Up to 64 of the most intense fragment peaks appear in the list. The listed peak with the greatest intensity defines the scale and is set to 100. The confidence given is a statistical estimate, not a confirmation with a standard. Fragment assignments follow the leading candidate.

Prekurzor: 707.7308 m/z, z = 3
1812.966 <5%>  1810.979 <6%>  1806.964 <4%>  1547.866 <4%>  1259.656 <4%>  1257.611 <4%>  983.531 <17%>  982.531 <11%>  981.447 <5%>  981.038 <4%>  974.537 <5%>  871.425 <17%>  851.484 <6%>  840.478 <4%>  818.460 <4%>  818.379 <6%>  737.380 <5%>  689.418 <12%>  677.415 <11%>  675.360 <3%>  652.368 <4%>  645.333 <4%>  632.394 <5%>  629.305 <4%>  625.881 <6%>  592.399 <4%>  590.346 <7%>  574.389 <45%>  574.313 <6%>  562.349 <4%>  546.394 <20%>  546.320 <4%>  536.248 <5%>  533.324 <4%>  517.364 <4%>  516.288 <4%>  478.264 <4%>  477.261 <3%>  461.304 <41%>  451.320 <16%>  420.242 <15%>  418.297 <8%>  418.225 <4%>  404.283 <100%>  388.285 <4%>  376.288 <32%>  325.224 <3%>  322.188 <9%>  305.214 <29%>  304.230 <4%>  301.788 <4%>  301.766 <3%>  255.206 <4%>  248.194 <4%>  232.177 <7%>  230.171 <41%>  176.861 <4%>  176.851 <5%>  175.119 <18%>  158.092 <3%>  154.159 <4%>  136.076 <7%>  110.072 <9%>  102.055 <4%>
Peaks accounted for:
175.12  y1+
516.29  y5+
645.33  y6+
871.43  y8+
652.37  y9++
851.48  y13++
420.24  b1+
477.26  b2+
590.35  b3+
689.42  b4+
818.46  b5+
625.88  b6++
158.09  y1-NH3+
562.35  a3+
102.06  E immonium
305.21  whole tag
First choice: [TMTpro]-DGIVEK[TMTpro]PEEAAAQR
Match confidence: very high
Could also be: none
PTMs: a TMTpro tag on the N-terminus and a TMTpro tag on K6; Molecular formula: C79[13C]14H155N21[15N]4O30; Intensity explained: 22%; Observed mass: 2120.171 Da; Order taken from the database: P7-E8, A10-Q13

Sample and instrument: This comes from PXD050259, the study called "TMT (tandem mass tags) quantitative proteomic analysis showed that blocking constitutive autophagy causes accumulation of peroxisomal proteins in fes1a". Source species: Arabidopsis thaliana. Recorded for this sample: material: seedlings; medium: MS solid medium. The protein sample was treated with trypsin for digestion. Setup: Q Exactive HF, HCD.